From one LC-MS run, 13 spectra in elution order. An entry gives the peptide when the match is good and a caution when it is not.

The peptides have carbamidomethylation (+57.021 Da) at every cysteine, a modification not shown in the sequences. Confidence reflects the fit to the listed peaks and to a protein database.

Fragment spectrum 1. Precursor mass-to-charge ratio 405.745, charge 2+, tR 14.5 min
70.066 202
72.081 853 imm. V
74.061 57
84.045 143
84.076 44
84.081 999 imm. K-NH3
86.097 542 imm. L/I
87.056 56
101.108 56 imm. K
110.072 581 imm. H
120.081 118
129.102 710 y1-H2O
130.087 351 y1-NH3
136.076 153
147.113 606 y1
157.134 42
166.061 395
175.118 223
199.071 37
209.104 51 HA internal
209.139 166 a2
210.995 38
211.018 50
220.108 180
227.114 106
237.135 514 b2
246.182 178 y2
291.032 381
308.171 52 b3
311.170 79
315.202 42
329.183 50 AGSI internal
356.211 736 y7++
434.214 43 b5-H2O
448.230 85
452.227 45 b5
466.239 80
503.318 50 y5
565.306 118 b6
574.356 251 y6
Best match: VHAGSIVK
Certainty: 0.95
Molecular formula: C36H63N11O10
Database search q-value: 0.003
Precursor neutral mass: 809.475 Da

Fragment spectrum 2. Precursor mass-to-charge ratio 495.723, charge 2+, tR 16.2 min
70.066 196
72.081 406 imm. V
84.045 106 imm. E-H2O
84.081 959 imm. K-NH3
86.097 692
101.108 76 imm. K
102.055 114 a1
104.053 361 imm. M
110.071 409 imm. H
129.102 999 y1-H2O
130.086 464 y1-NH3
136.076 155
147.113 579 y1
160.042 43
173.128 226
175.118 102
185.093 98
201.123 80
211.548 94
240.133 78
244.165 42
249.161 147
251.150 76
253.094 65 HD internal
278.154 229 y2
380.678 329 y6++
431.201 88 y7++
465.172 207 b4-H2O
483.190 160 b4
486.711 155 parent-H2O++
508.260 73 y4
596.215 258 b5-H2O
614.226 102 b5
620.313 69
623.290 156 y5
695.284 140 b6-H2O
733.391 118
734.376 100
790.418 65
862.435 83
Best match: ETHDMVMK
Certainty: 0.99
Molecular formula: C40H67N11O14S2
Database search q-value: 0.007
Precursor neutral mass: 989.431 Da

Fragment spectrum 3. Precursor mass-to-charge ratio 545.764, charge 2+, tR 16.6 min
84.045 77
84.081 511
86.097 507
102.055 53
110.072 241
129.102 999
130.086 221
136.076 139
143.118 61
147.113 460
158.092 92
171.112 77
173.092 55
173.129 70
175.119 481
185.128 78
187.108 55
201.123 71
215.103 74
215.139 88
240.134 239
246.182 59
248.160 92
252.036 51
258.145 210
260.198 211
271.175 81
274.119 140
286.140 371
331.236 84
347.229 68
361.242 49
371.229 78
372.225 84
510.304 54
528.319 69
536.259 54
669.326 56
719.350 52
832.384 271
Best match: none found
Precursor neutral mass: 1089.513 Da

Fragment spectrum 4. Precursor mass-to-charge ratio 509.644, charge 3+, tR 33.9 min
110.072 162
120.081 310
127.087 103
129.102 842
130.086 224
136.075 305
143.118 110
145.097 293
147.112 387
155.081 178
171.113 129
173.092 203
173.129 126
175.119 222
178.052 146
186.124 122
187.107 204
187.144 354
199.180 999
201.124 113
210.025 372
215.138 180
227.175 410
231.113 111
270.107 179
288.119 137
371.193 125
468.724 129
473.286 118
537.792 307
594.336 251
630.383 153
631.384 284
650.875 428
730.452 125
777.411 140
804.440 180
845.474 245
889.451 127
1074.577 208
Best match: unidentified
Precursor neutral mass: 1525.910 Da

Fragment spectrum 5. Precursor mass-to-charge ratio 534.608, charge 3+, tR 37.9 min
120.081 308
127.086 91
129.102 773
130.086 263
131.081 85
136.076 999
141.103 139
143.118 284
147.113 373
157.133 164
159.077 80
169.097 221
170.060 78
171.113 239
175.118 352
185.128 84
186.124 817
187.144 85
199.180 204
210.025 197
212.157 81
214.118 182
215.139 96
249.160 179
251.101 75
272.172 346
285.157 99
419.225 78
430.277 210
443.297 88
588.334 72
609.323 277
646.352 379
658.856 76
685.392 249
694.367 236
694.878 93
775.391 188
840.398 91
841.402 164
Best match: no reliable match
Precursor neutral mass: 1600.802 Da

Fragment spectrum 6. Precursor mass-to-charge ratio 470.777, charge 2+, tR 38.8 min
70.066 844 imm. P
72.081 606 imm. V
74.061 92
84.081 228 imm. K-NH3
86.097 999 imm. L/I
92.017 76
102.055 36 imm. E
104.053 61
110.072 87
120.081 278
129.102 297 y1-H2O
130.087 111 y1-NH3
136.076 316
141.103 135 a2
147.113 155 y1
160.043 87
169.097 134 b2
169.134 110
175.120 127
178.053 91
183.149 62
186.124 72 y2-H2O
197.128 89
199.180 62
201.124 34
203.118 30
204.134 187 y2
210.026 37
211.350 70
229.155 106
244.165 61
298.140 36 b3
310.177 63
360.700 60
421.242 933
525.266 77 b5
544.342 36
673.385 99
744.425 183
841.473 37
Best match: APENLVIGK
Certainty: 0.65
Precursor neutral mass: 939.539 Da

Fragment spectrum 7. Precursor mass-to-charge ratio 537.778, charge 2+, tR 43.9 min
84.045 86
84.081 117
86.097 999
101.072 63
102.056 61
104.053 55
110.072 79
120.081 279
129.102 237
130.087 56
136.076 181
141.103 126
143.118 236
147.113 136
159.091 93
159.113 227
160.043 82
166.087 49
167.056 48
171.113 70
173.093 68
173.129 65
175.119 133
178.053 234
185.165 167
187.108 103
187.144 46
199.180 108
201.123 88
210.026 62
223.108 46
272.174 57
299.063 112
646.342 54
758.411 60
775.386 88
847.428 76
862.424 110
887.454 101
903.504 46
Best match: none found
Precursor neutral mass: 1073.541 Da

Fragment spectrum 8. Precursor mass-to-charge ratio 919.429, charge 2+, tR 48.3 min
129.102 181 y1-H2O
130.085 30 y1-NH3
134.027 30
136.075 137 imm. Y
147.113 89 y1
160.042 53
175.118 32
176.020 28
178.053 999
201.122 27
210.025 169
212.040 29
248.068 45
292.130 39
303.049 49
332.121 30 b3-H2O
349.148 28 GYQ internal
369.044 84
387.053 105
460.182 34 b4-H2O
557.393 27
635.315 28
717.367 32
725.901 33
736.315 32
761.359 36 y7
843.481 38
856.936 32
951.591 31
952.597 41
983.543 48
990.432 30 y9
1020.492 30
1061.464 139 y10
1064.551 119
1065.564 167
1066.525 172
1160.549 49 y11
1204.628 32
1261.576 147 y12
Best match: EGYQVTVANDGEEGLEK
Certainty: 0.90
Molecular formula: C77H120N20O32
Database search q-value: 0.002
Precursor neutral mass: 1836.843 Da

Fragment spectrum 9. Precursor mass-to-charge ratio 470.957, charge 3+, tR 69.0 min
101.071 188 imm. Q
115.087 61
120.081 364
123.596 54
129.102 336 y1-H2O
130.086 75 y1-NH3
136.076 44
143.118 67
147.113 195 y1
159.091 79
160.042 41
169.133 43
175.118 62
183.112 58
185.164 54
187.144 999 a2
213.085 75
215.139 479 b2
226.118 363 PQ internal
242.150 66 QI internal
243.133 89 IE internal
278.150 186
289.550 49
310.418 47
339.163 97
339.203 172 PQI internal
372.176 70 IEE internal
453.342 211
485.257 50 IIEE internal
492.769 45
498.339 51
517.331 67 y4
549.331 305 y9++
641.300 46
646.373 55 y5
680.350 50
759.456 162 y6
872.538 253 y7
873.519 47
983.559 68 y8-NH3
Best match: TLVPQIIEELKK
Certainty: 0.98
Molecular formula: C65H115N15O19
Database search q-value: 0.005
Precursor neutral mass: 1409.849 Da

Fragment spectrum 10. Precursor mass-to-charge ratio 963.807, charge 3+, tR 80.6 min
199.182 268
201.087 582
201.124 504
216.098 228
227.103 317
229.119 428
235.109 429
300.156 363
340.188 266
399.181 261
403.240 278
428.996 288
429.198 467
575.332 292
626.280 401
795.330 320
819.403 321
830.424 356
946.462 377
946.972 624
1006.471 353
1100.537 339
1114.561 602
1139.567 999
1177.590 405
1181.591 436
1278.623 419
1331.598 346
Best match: unidentified
Precursor neutral mass: 2888.399 Da

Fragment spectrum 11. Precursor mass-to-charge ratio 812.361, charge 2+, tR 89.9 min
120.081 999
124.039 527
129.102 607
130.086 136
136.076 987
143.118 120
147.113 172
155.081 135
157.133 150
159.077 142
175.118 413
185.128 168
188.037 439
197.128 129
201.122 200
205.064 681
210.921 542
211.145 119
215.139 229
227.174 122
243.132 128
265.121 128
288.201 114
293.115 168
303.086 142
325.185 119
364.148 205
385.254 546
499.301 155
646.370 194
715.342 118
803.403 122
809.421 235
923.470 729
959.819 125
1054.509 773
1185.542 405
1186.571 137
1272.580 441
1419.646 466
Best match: no reliable match
Precursor neutral mass: 1622.707 Da

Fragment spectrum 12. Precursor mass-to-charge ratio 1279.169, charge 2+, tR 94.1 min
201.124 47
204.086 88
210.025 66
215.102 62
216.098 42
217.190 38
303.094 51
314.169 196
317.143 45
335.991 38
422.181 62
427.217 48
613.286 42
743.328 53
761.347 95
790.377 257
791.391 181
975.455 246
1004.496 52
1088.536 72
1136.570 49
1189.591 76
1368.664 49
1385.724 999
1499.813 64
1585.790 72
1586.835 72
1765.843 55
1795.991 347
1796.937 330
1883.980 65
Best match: no peptide assigned
Precursor neutral mass: 2556.323 Da

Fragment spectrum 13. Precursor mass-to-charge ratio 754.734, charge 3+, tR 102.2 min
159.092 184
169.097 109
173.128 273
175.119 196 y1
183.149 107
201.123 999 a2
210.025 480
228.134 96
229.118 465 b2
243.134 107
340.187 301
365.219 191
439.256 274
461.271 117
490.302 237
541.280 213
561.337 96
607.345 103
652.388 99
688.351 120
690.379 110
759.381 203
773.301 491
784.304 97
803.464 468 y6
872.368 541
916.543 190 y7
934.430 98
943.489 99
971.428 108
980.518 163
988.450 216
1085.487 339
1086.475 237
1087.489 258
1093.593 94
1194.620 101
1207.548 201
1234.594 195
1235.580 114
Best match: EVNLRPQM[Oxidation]SQFLCLKNIR
Certainty: 0.60
Precursor neutral mass: 2261.180 Da

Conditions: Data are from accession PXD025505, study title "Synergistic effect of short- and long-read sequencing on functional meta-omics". Sample details: organism: human gut metagenome; material: feces; clinical group: healthy; extract: protein fraction from sequential DNA/RNA/protein extraction, in-gel tryptic digest. Peptides were generated by digestion with trypsin. MS used: Q Exactive HF.